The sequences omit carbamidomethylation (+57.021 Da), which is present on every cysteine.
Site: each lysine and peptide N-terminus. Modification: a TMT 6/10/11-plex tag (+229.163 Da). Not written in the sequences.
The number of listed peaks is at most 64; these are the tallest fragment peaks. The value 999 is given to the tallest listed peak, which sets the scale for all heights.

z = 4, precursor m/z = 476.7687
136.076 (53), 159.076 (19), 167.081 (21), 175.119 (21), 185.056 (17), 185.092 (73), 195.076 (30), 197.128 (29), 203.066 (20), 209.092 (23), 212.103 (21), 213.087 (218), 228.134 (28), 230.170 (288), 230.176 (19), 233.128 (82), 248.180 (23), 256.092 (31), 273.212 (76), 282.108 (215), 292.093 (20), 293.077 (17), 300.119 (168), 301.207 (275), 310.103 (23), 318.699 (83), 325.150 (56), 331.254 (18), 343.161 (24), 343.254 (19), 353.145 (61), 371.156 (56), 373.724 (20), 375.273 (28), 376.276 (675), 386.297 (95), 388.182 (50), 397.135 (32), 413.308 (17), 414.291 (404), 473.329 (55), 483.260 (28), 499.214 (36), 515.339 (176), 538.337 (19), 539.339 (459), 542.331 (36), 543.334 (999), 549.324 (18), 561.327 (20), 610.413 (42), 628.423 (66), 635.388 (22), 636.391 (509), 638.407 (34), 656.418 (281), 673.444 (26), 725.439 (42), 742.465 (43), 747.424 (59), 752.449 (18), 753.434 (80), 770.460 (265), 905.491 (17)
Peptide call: AIEINPDSAQPYK
Confidence: near certain
Could also be: n/a
Mods: only the fixed ones
Elemental formula: C80[13C]8H140N18[15N]2O26
Calculated mass: 1903.0457 Da
Cleavages seen: 8 of 12
From protein: Suppression of tumorigenicity 13 (Colon carcinoma) (Hsp70 interacting protein) (ST13, A0A0B8RVG5)
Protein's organism: Sus scrofa
Order taken from the database: P6-Q10
Peaks accounted for:
m/z 376.276: y1
m/z 539.339: y2
m/z 636.391: y3
m/z 318.699: y3++
m/z 301.207: b1
m/z 414.291: b2
m/z 543.334: b3
m/z 656.418: b4
m/z 770.460: b5
m/z 747.424: y4-NH3
m/z 905.491: y6-NH3
m/z 638.407: b4-H2O
m/z 752.449: b5-H2O
m/z 753.434: b5-NH3
m/z 273.212: a1
m/z 386.297: a2
m/z 515.339: a3
m/z 628.423: a4
m/z 742.465: a5
m/z 159.076: int SA
m/z 185.056: int DS-H2O
m/z 185.092: int PD-CO
m/z 203.066: int DS
m/z 212.103: int NP
m/z 213.087: int PD
m/z 228.134: int IN
m/z 282.108: int PDS-H2O
m/z 300.119: int PDS
m/z 371.156: int PDSA
m/z 499.214: int PDSAQ
m/z 136.076: immonium Y
m/z 230.170: tag ion

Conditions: Sample from Sus scrofa domesticus. Sample conditions: material: lung tissue; tmt mix: control and hydrogen sulfide inhalation lung samples; fraction: fraction 4. Protease: trypsin. Instrument: Orbitrap Fusion Lumos; fragmentation: HCD.